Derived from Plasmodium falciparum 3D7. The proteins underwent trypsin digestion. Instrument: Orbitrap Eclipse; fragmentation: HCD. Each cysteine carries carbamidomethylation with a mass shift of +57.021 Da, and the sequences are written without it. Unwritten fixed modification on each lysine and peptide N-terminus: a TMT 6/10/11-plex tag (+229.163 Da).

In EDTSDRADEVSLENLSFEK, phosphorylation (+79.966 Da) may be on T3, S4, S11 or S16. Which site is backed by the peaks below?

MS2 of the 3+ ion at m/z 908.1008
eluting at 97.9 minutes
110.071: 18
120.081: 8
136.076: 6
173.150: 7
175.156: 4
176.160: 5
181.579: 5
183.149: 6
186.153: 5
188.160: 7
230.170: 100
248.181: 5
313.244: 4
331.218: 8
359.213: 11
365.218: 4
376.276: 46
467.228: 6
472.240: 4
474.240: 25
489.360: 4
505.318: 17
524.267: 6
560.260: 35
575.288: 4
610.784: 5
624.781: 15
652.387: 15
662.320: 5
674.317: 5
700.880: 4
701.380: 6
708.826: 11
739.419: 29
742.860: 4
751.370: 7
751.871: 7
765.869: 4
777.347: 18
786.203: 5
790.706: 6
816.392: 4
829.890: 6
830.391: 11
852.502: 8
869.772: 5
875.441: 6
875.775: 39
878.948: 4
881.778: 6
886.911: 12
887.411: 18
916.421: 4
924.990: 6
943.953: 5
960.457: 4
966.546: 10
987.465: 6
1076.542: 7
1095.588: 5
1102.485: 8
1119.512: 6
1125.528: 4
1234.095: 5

With the modification on S11 there is a fit to y4 at 739.419, y5 at 852.502 and y6 at 966.546; with it on S16 there is not. Localization to S11 is in line with b8 2+ at 560.260, b9 2+ at 624.781 and b5 at 777.347; localization to S4 is not. For b8 2+ at 560.260, b9 2+ at 624.781 and b5 at 777.347, S11 gives a match and placement on T3 gives none. The modification resides on S11; written in full, EDTSDRADEVS[Phospho]LENLSFEK.

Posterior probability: 0.99
Peak annotations: 230.17 (tag ion), 376.28 (y1), 560.26 (b8 2+), 739.42 (y4), 474.24 (b2), 777.35 (b5), 887.41 (b14-H3PO4 2+ isotope), 505.32 (y2), 624.78 (b9 2+), 652.39 (y3), 886.91 (b14-H3PO4 2+), 708.83 (b11-H3PO4 2+), 359.21 (b1), 830.39 (b13-H3PO4 2+ isotope), 966.55 (y6), 852.50 (y5), 1102.49 (b8-NH3), 120.08 (immonium F), 331.22 (a1), 987.47 (b7-NH3), 829.89 (b13-H3PO4 2+), 467.23 (b6 2+), 1119.51 (b8), 875.44 (parent-H3PO4 3+), 662.32 (b4), 674.32 (b10 2+), 1095.59 (y7), 575.29 (b3), 916.42 (b6-NH3)